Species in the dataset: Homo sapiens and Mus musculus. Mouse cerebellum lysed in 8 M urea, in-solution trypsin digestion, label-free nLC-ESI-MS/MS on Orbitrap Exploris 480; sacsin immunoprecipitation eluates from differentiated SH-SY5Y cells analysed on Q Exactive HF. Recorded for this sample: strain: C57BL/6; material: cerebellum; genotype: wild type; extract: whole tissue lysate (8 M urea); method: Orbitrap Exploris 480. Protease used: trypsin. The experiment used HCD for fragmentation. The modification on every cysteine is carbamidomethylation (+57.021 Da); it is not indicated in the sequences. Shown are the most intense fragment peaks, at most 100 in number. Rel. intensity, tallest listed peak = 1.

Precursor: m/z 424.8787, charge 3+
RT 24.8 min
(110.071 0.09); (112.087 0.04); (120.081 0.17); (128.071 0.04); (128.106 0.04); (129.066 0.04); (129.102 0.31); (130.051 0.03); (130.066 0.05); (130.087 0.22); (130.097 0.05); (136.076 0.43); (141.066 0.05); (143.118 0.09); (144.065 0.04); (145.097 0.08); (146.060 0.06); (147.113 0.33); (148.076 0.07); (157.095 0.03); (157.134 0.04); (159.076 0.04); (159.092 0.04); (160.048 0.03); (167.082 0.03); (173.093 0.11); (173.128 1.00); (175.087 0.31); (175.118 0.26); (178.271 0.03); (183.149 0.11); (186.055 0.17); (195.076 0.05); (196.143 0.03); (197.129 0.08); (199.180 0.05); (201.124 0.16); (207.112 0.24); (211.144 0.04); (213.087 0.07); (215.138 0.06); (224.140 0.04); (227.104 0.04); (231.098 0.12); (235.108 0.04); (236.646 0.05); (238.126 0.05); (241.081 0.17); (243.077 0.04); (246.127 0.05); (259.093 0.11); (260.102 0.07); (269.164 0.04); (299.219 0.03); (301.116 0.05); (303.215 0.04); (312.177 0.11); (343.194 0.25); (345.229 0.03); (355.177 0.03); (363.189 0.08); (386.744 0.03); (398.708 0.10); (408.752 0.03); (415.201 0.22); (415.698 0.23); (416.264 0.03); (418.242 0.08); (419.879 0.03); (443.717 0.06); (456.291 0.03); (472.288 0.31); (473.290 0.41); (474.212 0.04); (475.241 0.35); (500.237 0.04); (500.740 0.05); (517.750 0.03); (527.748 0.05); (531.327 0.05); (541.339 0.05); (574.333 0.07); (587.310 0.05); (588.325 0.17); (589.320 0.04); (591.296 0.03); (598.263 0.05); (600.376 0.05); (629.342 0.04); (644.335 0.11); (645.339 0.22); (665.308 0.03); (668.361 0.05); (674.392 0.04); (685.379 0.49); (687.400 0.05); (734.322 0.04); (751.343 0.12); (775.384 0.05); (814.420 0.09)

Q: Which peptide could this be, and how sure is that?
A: SLEEEPIYHR (very strong, 99%)

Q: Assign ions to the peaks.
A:
- 175.118: y1
- 312.177: y2
- 475.241: y3
- 238.126: y3^2
- 588.325: y4
- 685.379: y5
- 343.194: y5^2
- 814.420: y6
- 201.124: b2
- 398.708: y6-H2O^2
- 527.748: y8-H2O^2
- 173.128: a2
- 110.071: immonium H
- 112.087: immonium R-NH3
- 136.076: immonium Y

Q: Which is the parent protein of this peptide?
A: Protein phosphatase 1 regulatory subunit 12B (Ppp1r12b, Q8BG95, Mus musculus), residues 705 to 714.

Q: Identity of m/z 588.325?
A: m/z: 588.325 | Ion: y4 | Description: the last 4 residues (IYHR), charge 1+